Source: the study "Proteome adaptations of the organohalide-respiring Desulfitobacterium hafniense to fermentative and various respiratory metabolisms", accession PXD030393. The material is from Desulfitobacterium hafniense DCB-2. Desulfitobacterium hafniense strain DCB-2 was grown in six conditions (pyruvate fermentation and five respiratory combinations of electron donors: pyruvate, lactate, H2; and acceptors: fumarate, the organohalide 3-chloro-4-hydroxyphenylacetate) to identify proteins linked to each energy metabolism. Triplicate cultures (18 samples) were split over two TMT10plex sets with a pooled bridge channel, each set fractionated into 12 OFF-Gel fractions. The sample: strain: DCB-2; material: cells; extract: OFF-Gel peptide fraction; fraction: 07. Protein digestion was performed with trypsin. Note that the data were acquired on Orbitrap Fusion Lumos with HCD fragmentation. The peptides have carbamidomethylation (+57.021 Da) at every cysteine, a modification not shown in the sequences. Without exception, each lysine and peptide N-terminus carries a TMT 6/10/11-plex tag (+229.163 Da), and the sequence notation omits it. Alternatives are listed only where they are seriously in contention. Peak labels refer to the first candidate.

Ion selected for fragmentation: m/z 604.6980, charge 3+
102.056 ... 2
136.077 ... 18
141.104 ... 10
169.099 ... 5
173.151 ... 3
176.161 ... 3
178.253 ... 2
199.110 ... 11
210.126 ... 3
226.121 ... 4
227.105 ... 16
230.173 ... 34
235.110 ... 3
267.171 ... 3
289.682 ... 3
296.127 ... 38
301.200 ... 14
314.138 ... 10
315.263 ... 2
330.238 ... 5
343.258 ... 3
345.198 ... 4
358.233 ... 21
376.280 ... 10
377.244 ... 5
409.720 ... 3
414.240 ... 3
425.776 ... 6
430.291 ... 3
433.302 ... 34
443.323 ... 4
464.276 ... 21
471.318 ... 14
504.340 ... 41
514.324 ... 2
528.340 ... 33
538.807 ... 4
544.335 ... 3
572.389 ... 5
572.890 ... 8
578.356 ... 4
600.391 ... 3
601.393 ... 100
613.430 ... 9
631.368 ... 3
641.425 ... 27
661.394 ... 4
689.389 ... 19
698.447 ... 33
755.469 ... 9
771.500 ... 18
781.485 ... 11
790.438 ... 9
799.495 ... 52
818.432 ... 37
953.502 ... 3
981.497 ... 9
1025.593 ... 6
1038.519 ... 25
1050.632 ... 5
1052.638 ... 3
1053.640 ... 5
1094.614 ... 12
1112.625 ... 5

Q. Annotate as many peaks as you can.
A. 376.280 (y1), 433.302 (y2), 504.340 (y3), 601.393 (y4), 301.200 (y4(2+)), 358.233 (b1), 471.318 (b2), 528.340 (b3), 641.425 (b4), 698.447 (b5), 799.495 (b6), 1025.593 (b8), 1112.625 (b9), 781.485 (b6-H2O), 1094.614 (b9-H2O), 330.238 (a1), 443.323 (a2), 613.430 (a4), 771.500 (a6), 141.104 (int(PA-CO)), 169.099 (int(PA)), 199.110 (int(TP)), 226.121 (int(PAG)), 227.105 (int(PE)), 296.127 (int(PES-H2O)), 314.138 (int(PES)), 102.056 (Imm-E), 230.173 (whole tag)

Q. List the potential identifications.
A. QIGIGTPESVPAGK
Reliability: secure

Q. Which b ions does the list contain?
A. b1, b2, b3, b4, b5, b6, b8 and b9.